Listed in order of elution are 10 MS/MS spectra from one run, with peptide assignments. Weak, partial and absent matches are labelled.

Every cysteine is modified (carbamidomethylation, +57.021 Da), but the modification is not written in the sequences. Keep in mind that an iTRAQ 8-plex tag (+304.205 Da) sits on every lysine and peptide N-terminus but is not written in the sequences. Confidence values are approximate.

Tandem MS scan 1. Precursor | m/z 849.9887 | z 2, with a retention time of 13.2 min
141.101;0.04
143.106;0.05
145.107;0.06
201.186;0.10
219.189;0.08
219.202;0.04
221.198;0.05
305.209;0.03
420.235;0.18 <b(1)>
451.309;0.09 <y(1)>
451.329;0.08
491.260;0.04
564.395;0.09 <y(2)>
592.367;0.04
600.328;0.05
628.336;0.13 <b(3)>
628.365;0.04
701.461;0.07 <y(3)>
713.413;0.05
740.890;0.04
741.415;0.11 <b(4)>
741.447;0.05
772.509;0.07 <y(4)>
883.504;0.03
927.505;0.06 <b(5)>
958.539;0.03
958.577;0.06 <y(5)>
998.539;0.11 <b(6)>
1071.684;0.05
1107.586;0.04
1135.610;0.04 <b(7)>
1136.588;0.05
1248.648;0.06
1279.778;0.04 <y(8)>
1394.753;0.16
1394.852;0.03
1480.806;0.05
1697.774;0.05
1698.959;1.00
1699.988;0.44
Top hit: DAHLWAHIK [near certain, 99%]
Elemental formula: C65[13C]14H123N21[15N]2O18
Monoisotopic mass: 1697.9827 Da
Bonds covered: 7 of 8

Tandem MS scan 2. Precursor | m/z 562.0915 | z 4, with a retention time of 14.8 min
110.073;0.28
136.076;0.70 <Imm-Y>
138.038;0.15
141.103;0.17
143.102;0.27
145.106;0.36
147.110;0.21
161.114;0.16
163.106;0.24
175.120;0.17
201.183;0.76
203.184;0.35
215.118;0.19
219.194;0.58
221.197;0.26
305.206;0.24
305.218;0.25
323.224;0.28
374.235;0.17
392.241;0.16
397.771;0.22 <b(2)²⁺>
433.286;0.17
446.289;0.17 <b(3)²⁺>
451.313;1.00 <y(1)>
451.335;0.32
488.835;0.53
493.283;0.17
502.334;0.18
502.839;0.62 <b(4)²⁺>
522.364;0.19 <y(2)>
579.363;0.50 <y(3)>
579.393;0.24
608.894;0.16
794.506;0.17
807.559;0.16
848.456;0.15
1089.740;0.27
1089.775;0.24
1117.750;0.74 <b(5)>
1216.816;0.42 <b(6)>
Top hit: KGPLIVYGTEGAK [near certain, 99%]
Elemental formula: C82[13C]21H173N24[15N]3O27
Monoisotopic mass: 2244.3610 Da
Bonds covered: 8 of 12

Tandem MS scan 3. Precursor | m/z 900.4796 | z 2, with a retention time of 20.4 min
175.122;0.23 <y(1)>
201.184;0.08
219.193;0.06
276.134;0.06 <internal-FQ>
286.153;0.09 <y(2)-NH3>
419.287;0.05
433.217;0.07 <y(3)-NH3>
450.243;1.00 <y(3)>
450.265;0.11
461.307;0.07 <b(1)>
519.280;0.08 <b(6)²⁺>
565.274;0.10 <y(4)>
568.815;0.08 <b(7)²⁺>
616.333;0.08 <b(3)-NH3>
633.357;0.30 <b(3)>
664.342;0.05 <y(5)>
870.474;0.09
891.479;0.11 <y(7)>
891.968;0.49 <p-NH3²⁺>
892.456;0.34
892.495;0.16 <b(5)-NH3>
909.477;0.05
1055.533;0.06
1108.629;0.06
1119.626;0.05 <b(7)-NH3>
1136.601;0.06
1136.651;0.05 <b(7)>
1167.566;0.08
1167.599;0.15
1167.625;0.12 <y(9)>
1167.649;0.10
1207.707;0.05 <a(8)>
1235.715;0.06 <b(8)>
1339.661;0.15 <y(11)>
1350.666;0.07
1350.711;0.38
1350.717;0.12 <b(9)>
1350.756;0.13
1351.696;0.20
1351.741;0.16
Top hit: RGDLYQVVDFQR [near certain, 99%]
Elemental formula: C73[13C]7H126N23[15N]O23
Monoisotopic mass: 1798.9633 Da
Bonds covered: 8 of 11

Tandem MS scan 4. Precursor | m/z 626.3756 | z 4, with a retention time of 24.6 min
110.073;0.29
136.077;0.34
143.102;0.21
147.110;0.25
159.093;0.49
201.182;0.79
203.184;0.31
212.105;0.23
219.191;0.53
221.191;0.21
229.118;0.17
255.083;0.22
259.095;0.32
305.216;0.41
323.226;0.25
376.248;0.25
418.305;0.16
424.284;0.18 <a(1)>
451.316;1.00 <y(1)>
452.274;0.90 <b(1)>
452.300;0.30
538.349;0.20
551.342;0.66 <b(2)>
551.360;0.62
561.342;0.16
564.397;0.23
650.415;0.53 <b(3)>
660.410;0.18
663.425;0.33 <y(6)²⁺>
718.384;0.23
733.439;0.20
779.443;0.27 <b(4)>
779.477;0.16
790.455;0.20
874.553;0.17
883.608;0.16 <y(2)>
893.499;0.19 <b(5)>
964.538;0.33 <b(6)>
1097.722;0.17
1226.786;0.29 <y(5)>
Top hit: FVVENANVVETIKK [near certain, 99%]
Elemental formula: C93[13C]21H192N27[15N]3O31
Monoisotopic mass: 2501.4985 Da
Bonds covered: 10 of 13

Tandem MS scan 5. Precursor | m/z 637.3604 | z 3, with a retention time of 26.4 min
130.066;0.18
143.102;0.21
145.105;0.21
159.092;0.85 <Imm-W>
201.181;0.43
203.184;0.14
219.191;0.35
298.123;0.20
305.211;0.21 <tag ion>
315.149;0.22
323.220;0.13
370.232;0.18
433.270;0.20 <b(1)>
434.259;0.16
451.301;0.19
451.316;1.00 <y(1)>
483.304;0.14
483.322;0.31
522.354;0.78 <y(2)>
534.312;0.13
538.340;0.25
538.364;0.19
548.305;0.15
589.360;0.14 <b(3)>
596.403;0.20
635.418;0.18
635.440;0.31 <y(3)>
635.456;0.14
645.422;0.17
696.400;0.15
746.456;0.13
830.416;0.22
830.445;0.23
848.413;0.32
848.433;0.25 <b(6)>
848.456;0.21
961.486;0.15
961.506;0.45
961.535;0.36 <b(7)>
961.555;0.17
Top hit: QGVDGSIWQLAK [near certain, 99%]
Elemental formula: C72[13C]14H140N22[15N]2O24
Monoisotopic mass: 1909.0883 Da
Bonds covered: 7 of 11

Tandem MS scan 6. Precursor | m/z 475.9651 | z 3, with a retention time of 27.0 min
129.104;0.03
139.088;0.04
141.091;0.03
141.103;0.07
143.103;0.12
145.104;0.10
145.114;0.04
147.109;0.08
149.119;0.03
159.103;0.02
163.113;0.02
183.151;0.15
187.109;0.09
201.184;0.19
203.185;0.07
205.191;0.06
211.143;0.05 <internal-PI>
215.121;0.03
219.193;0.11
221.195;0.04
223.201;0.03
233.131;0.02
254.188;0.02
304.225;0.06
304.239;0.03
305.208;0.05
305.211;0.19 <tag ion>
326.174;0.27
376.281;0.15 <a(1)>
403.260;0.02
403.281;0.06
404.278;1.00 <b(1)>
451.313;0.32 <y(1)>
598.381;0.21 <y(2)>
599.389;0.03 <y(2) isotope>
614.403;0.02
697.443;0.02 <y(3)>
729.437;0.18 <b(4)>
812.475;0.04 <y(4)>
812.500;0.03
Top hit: VPIDVFK [near certain, 99%]
Elemental formula: C54[13C]14H112N14[15N]2O16
Monoisotopic mass: 1424.8853 Da
Bonds covered: 5 of 6

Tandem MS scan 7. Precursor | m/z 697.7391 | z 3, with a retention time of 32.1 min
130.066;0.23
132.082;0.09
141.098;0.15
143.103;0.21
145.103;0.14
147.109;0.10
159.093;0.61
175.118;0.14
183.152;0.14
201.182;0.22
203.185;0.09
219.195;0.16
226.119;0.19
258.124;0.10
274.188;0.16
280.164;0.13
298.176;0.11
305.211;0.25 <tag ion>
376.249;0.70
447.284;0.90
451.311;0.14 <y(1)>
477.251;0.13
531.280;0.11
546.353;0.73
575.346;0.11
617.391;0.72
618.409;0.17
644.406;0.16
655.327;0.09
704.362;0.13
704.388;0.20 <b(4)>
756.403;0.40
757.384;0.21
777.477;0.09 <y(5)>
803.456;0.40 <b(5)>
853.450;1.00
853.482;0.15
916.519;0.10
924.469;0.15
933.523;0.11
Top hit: GDINVLLLGDPGTAK [very likely, 90%]
Elemental formula: C79[13C]14H159N23[15N]2O28
Monoisotopic mass: 2090.2197 Da
Bonds covered: 4 of 14
Probably mixed in: AAVAWEPNKPLSIEDVQVAPPQAGEVR/5 at m/z 696.78, with y(1) 175.118, y(2) 274.188, b(2) 447.284, b(3) 546.353, b(4) 617.391, y(7) 756.403, y(8) 853.450

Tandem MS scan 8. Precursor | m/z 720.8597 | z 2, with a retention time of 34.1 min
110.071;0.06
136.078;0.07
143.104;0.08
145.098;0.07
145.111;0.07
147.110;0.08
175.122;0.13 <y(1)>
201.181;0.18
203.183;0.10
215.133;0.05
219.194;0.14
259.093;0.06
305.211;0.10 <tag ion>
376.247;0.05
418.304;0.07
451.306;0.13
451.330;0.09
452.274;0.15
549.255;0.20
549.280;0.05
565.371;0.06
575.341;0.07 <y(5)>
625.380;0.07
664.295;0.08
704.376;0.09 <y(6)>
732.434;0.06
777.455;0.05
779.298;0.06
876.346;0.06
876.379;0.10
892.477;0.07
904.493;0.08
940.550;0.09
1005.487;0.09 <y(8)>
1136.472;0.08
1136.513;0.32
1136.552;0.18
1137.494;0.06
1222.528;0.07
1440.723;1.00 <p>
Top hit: MWDEMGLVR [very likely, 90%]
Elemental formula: C56[13C]7H101N16[15N]O17S2
Monoisotopic mass: 1439.7208 Da
Bonds covered: 4 of 8

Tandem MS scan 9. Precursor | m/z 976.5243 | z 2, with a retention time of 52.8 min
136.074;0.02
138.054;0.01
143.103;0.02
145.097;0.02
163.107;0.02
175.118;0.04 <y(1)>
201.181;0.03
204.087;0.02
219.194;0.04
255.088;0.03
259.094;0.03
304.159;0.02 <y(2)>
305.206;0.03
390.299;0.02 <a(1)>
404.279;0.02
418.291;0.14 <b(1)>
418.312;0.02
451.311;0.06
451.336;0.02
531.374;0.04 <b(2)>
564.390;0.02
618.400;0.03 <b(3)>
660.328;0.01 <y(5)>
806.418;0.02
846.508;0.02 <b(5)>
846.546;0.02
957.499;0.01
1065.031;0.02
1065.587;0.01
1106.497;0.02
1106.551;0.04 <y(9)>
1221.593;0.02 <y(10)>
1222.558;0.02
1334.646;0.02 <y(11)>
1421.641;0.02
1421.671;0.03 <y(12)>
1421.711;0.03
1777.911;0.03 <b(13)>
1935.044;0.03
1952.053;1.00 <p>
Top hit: LLSLDEGLFLNEER [near certain, 99%]
Elemental formula: C80[13C]7H142N21[15N]O28
Monoisotopic mass: 1951.0569 Da
Bonds covered: 8 of 13

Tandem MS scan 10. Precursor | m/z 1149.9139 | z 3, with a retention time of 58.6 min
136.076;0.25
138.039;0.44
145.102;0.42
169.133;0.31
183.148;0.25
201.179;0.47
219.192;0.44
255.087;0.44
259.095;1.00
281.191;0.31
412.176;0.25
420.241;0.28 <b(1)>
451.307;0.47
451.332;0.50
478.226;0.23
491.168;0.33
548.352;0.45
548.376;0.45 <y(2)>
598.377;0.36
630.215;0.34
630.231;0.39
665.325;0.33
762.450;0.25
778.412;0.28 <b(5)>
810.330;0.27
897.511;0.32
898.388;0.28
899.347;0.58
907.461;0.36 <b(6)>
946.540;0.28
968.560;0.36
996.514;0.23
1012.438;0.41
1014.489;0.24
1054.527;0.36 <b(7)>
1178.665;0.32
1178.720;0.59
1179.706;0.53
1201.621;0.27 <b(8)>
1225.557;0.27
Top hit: DSGTLEFFVGALSEELPADQFQDVPK [toss-up, 60%]

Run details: Origin (species): Arachis hypogaea. Recorded for this sample: run type: fraction series; material: shell; extract: high-pH reversed-phase peptide fraction; itraq channels: mixed treatment conditions. The proteins underwent trypsin digestion. Which instrument? TripleTOF 5600.